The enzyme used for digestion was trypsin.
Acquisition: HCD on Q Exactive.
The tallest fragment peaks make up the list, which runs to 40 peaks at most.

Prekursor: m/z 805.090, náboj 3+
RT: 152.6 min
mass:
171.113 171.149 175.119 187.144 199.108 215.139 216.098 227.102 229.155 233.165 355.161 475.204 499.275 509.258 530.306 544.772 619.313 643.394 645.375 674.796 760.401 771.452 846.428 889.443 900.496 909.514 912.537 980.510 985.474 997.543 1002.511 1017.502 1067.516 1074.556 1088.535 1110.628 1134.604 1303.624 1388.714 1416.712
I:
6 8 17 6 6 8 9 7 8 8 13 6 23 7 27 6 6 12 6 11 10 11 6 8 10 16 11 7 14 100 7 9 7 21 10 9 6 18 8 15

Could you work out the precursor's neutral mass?
2412.248 Da, calculated as (m/z − 1.00728) × 3.

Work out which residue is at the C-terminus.
Arginine [R].

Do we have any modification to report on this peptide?
Nope.

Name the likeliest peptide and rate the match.
IDRFLDEQASQLPEQLGGQIR
Confidence in the match: 99%

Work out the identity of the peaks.
175.12 = y1+; 530.31 = y5+; 643.39 = y6+; 771.45 = y7+; 900.50 = y8+; 997.54 = y9+; 499.28 = y9++; 1110.63 = y10+; 645.38 = b5+; 760.40 = b6+; 889.44 = b7+; 1017.50 = b8+; 509.26 = b8++; 1088.54 = b9+; 544.77 = b9++; 1303.62 = b11+; 1416.71 = b12+; 980.51 = y9-NH3+; 1388.71 = a12+; 171.11 = int. LG; 199.11 = int. PE-CO; 216.10 = int. SQ; 227.10 = int. PE; 355.16 = int. PEQ

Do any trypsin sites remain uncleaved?
Yes, 1; the enzyme did not cut after R3.